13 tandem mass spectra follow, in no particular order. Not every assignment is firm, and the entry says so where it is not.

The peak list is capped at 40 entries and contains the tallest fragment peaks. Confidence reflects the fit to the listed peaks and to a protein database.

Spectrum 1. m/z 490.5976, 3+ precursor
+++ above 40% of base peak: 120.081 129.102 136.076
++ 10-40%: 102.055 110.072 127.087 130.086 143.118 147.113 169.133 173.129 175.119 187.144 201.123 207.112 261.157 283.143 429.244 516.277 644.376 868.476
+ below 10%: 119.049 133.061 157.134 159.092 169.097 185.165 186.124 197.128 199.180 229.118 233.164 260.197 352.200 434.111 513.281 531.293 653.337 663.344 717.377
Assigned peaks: 120.081 [Imm-F], 136.076 [Imm-Y], 129.102 [y1-18], 147.113 [y1], 429.244 [y4], 644.376 [b6], 130.086 [y1-17], 516.277 [y5], 207.112 [b4-17^2], 261.157 [y2], 663.344 [y6], 186.124 [b2], 653.337 [b12-18^2], 513.281 [b5-18], 531.293 [b5], 169.097 [b2-17]
Possible sequences:
  KGFPTIYFSPANK	confident
Formula: C71H104N16O18
Share of listed intensity explained: 60%
Observed mass: 1468.771 Da
Order not fixed by the main ion series: K1-G2, F3-T5, P10-A11

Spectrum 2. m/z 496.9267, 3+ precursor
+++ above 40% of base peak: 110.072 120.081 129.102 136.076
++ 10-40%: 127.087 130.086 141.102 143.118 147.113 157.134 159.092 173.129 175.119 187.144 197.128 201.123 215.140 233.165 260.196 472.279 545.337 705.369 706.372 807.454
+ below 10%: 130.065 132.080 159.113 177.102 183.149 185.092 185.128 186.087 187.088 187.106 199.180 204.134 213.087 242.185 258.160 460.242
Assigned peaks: 129.102 [y1-18], 147.113 [y1], 130.086 [y1-17], 472.279 [y4], 260.196 [y2], 242.185 [y2-18]
Possible sequences:
  NGSILC(cam)LSTAPDLK	unlikely
  AGGSLC(cam)H(cam)ILAAAYK	unlikely
  (cam)-AGGSLC(cam)HILAAAYK	unlikely
Observed mass: 1487.758 Da

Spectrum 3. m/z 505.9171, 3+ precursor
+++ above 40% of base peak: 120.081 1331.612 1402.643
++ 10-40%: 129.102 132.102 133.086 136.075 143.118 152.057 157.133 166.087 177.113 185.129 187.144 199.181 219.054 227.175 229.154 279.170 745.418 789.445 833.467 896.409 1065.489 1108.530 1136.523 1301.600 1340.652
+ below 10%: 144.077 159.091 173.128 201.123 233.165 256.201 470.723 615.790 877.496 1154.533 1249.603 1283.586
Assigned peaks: no assignments
Possible sequences: unassigned
Observed mass: 1514.729 Da

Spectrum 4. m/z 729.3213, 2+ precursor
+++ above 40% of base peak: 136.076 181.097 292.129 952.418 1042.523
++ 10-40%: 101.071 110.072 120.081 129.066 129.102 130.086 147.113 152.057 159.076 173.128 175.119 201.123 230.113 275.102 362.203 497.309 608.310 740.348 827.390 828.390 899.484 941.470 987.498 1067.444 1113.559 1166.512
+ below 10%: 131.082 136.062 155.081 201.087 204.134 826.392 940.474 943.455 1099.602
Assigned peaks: no assignments
Possible sequences: unassigned
Observed mass: 1456.628 Da

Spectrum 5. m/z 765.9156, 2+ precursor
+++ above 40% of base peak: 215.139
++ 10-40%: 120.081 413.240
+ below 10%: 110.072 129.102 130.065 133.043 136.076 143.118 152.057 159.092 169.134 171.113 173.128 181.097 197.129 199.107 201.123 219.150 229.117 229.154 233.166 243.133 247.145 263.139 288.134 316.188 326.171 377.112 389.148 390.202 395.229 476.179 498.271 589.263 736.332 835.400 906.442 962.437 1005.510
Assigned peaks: 215.139 [y2], 120.081 [Imm-F], 413.240 [y4], 395.229 [y4-18], 199.107 [PT internal], 171.113 [IG internal], 736.332 [b6], 247.145 [b2], 197.129 [y2-18], 219.150 [a2], 835.400 [b7], 201.123 [LS internal], 1005.510 [b9], 476.179 [SC(cam)EV internal], 181.097 [PT-18 internal], 389.148 [C(cam)EV internal], 143.118 [IG-28 internal], 133.043 [Imm-C(cam)], 229.117 [EV internal], 316.188 [y3], 377.112 [SC(cam)E internal], 173.128 [LS-28 internal]
Possible sequences:
  VFLSC(cam)EVIGIPTPV	confident
Formula: C71H115N15O20S
Share of listed intensity explained: 75%
Observed mass: 1529.817 Da
Order not fixed by the main ion series: V1-F2, L3-E6, I8-G9, P13-V14

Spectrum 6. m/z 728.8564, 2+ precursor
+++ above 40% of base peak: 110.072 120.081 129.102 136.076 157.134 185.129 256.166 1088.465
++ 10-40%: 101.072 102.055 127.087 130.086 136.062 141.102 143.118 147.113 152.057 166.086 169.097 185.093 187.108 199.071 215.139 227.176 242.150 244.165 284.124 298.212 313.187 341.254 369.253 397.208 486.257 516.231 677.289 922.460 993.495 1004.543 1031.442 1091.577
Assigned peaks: 185.129 [b2], 256.166 [b3], 110.072 [Imm-H], 1088.465 [y11], 120.081 [Imm-F], 157.134 [a2], 284.124 [GPE internal], 1031.442 [y10], 166.086 [y1], 369.253 [b4], 242.150 [ALG internal], 313.187 [AALG internal], 677.289 [y6], 341.254 [a4], 102.055 [Imm-E], 397.208 [LGPE internal]
Possible sequences:
  LAALGPEGAHGDTTF	probable
Formula: C64H97N17O22
Share of listed intensity explained: 53%
Observed mass: 1455.698 Da
Order not fixed by the main ion series: L1-A2, P6-A9, H10-T14

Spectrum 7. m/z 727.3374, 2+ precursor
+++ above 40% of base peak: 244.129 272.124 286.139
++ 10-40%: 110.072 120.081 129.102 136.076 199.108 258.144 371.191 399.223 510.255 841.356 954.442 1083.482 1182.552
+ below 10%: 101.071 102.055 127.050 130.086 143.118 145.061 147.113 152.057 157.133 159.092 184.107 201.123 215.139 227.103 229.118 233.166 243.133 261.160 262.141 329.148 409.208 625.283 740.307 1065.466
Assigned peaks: 244.129 [a2], 272.124 [b2], 1182.552 [y10], 129.102 [y1-18], 120.081 [Imm-F], 1083.482 [y9], 841.356 [y7], 954.442 [y8], 371.191 [b3], 510.255 [y4], 145.061 [a1], 229.118 [VE internal], 740.307 [y6], 102.055 [Imm-E], 215.139 [LT internal], 147.113 [y1], 201.123 [VE-28 internal], 625.283 [y5], 409.208 [y3], 1065.466 [y9-18], 130.086 [y1-17], 262.141 [y2], 243.133 [EL internal]
Possible sequences:
  (cam)-DVVELTDDTFDK	possible
  D(cam)VVELTDDTFDK	unlikely
Same sequence; the site is what is uncertain.
Observed mass: 1452.660 Da

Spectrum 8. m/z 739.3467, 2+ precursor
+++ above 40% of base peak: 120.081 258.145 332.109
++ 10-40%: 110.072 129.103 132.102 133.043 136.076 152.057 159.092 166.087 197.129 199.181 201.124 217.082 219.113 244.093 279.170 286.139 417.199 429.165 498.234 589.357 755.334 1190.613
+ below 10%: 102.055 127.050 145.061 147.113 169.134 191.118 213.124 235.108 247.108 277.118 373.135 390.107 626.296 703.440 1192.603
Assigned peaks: 120.081 [Imm-F], 332.109 [b3], 159.092 [Imm-W], 279.170 [y2], 498.234 [PVWD internal], 217.082 [b2], 755.334 [PVWDQE internal], 132.102 [y1], 373.135 [DQE internal], 102.055 [Imm-E], 626.296 [PVWDQ internal]
Possible sequences:
  TDDIPVWDQEFL	possible
Observed mass: 1476.679 Da

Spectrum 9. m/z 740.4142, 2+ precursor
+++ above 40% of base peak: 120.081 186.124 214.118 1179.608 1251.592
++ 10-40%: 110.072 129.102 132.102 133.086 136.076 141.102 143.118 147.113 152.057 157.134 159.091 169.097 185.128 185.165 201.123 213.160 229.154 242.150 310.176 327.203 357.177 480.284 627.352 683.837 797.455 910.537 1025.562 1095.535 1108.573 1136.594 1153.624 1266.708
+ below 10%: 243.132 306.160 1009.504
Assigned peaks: 186.124 [a2], 120.081 [Imm-F], 214.118 [b2], 136.076 [Imm-Y], 1025.562 [y9], 797.455 [y7], 1266.708 [y11], 129.102 [y1-18], 480.284 [y4], 327.203 [b3], 310.176 [y2], 627.352 [y5], 242.150 [LQ internal], 1136.594 [y10-17], 1153.624 [y10], 357.177 [LQD internal], 910.537 [y8], 213.160 [VL internal], 185.165 [VL-28 internal], 147.113 [y1]
Possible sequences:
  NVLQDLGLFGLYK	confident
Formula: C70H110N16O19
Share of listed intensity explained: 53%
Observed mass: 1478.814 Da
Order not fixed by the main ion series: N1-V2, G7-L8, G10-L11

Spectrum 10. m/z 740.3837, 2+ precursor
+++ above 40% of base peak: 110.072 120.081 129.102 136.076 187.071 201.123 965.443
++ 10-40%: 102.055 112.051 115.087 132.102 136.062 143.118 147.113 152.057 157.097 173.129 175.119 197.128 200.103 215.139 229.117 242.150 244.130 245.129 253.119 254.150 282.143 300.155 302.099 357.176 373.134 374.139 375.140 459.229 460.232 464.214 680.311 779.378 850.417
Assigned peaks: 965.443 [b10], 110.072 [Imm-H], 779.378 [b8], 242.150 [AVA internal], 850.417 [b9], 132.102 [y1], 357.176 [DLQ internal], 680.311 [b7], 300.155 [ADL internal]
Possible sequences:
  AGQHSQAVADLQAAL	likely
Observed mass: 1478.753 Da

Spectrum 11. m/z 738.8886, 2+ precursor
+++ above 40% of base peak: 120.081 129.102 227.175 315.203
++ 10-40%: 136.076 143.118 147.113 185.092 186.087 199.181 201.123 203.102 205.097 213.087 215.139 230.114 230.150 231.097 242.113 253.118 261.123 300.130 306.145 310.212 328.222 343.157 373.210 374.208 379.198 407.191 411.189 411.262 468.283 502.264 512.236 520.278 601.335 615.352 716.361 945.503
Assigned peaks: 230.150 [b2], 231.097 [y2-17], 136.076 [Imm-Y], 230.114 [y2-18], 945.503 [b8]
Possible sequences:
  TKPYIQVDIGGGQT	possible
Observed mass: 1475.763 Da

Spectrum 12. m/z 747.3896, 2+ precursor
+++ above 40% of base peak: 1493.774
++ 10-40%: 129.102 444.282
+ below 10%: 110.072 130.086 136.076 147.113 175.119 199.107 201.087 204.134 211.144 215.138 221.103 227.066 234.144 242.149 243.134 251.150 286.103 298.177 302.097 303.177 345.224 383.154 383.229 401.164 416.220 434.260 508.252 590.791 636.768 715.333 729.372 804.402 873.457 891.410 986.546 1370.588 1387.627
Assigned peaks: 1493.774 [p], 110.072 [Imm-H], 175.119 [y1], 303.177 [y2], 873.457 [y8], 986.546 [y9], 242.149 [b2], 508.252 [b4]
Possible sequences:
  IQEHLQNSGLAQR	possible
Observed mass: 1492.765 Da

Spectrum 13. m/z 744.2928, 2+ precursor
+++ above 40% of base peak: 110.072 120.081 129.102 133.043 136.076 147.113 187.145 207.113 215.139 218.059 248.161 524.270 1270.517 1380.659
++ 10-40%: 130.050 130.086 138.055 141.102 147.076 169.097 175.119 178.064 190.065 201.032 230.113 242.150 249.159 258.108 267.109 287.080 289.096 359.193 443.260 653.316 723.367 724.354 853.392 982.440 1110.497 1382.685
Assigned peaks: 129.102 [y1-18], 133.043 [Imm-C(cam)], 218.059 [b2], 120.081 [Imm-F], 248.161 [y2], 147.113 [y1], 524.270 [y4], 1270.517 [y10], 982.440 [y8], 130.086 [y1-17], 1110.497 [y9], 190.065 [a2], 724.354 [y6], 359.193 [y3-18], 853.392 [y7], 653.316 [y5]
Possible sequences:
  GC(cam)C(cam)QEEAQ(deam)FETK	confident
Formula: C59H90N16O25S2
Share of listed intensity explained: 46%
Observed mass: 1486.571 Da
Order not fixed by the main ion series: G1-C2, F9-E10

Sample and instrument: The sample material stems from Mus musculus. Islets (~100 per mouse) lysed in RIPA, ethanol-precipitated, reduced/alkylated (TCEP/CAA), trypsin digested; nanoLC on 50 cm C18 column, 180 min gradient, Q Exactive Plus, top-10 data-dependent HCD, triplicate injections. Digestion protease: trypsin. These are deconvoluted peaks, so an ion of higher charge, the precursor included, can appear at its 1+ m/z.